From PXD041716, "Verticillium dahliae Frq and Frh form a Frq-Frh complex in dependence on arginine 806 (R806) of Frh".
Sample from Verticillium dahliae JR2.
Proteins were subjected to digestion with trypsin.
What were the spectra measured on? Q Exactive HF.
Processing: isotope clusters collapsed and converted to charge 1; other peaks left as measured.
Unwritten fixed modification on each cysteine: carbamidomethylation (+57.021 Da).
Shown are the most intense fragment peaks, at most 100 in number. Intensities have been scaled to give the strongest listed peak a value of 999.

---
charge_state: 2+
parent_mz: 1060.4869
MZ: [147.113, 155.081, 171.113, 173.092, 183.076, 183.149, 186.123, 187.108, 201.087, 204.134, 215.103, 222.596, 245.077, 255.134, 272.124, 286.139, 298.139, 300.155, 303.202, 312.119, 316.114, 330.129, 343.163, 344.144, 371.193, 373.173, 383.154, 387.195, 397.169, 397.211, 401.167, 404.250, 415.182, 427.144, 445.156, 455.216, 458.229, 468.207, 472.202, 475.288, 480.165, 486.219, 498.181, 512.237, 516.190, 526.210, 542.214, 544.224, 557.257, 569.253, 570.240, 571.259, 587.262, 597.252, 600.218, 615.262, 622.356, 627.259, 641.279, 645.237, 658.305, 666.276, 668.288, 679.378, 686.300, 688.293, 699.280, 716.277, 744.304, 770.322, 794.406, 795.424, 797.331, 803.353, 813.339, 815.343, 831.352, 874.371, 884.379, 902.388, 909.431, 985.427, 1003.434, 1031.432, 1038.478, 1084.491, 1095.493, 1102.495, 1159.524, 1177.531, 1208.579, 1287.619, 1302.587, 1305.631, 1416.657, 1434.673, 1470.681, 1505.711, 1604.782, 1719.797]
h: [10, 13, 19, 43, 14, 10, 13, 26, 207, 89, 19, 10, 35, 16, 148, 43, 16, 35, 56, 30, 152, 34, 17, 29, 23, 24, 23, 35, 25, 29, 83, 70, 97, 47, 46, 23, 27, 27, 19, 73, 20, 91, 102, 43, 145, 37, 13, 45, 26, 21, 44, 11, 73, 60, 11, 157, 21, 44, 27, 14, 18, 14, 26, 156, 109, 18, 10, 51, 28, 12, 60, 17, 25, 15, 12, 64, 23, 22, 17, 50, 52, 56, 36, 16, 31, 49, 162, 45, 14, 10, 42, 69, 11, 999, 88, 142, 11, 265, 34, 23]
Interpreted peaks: 147.113 y1 +K, 204.134 y2 +G, 303.202 y3 +V, 404.250 y4 +T, 475.288 y5 +A, 622.356 y6 +F, 679.378 y7 +G, 794.406 y8 +D, 909.431 y9 +D, 1038.478 y10 +E, 1095.493 y11 +G, 1208.579 y12 +L, 1305.631 y13 +P, 1434.673 y14 +E, 1505.711 y15 +A, 1604.782 y16 +V, 1719.797 y17 +D, 201.087 b2 +AE, 272.124 b3 +A, 401.167 b4 +E, 516.190 b5 +D, 615.262 b6 +V, 686.300 b7 +A, 815.343 b8 +E, 186.123 y2-H2O, 187.108 y2-NH3, 1287.619 y13-H2O, 1416.657 y14-H2O, 183.076 b2-H2O, 383.154 b4-H2O, 498.181 b5-H2O, 597.252 b6-H2O, 668.288 b7-H2O, 797.331 b8-H2O, 173.092 a2, 373.173 a4, 658.305 a7, 171.113 internal VA, 215.103 internal DV, 245.077 internal ED, 286.139 internal DVA, 298.139 internal AEP, 300.155 internal VAE, 312.119 internal EAE-H2O, 316.114 internal AED, 330.129 internal EAE, 344.144 internal EDV, 397.211 internal VAEP, 415.182 internal AEDV, 445.156 internal EAED, 512.237 internal PLGED, 627.259 internal PLGEDD
Peptide call: AEAEDVAEPLGEDDGFATVGK, 99%
PTMs: none | Elemental formula: C90H138N22O37 | Calculated monoisotopic mass: 2118.9593 Da | Precursor error: -0.0 ppm | Share of listed intensity explained: 78% | Backbone bonds with an ion: 19 of 20 | From protein: Eukaryotic translation initiation factor 3 subunit C (NIP1, A0A366PA69) | Location: 226-246 | Taxon: Verticillium dahliae | Measured neutral mass: 2118.959 Da | Peptide ends: one end was not made by the enzyme